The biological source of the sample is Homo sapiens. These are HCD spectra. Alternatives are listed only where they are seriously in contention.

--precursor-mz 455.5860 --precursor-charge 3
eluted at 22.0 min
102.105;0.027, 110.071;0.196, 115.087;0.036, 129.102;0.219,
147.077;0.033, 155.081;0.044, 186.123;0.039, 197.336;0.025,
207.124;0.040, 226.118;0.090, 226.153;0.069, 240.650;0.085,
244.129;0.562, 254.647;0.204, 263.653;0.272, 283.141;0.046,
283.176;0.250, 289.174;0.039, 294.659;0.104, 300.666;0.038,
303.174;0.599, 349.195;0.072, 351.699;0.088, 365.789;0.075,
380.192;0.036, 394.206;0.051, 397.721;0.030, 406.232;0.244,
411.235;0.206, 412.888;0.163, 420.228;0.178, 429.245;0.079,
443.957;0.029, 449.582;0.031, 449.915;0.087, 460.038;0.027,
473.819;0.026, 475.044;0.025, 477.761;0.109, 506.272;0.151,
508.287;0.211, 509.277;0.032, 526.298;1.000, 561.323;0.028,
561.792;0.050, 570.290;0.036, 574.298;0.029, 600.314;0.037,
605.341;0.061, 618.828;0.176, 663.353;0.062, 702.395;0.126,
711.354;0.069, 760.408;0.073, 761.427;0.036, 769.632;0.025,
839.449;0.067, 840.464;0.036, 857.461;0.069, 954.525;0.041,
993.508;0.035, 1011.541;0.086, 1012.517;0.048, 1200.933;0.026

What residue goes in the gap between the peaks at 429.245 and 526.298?
The two peaks differ by 97.053; this matches proline (P), residue mass 97.053.

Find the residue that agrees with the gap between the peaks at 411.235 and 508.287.
Delta = 97.052; match: proline (P) (residue mass 97.053).

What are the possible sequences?
QPKGPHPPPGQPK
Assignment confidence: fairly confident
Other contenders: none close

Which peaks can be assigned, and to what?
110.071 immonium H, 129.102 y1-H2O, 155.081 int(GP), 186.123 int(KG), 226.118 b2, 226.153 y2-H2O, 254.647 b5²⁺, 263.653 y5²⁺, 283.141 int(PGQ), 283.176 int(PKG), 380.192 int(PPGQ), 394.206 b4-NH3, 411.235 b4, 420.228 b8²⁺, 429.245 y4, 449.582 precursor-H2O³⁺, 477.761 y9²⁺, 506.272 y10²⁺, 508.287 b5, 526.298 y5, 574.298 int(PPPGQP), 839.449 b8, 857.461 y8, 1011.541 y10